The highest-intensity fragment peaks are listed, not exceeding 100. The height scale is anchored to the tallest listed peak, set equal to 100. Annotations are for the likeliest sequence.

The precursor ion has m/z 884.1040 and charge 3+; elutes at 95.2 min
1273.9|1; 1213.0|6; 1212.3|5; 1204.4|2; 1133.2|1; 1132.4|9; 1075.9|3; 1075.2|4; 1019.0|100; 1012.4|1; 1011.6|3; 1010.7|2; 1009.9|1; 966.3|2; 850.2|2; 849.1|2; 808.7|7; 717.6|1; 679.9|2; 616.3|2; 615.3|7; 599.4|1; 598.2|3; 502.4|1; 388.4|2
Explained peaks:
  1019.0 y19²⁺
  1075.2 y20²⁺ +I
  1132.4 y21²⁺ +N
  1212.3 y22²⁺ +C[Carbamidomethyl]
  808.7 y22³⁺
  388.4 b3 +NLC[Carbamidomethyl]
  615.3 b5 +NI
  598.2 b5-NH3
  599.4 b5-NH3 isotope
Best candidate: NLC[Carbamidomethyl]NIPC[Carbamidomethyl]SALLSSDITASVNC[Propionamide]AKK
Chance of being right: 30%
Neutral mass: 2649.290 Da

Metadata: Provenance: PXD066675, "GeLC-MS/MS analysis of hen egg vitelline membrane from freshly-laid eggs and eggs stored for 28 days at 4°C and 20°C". The sample originates from Gallus gallus. The sample: strain: Lohmann Tradition laying hens; material: egg vitelline membrane; time: 28 days storage; treatment: storage at 20 °C. Protein digestion was performed with trypsin. Which instrument? LTQ Orbitrap Velos. Expect fragment mass errors of up to 0.5 m/z.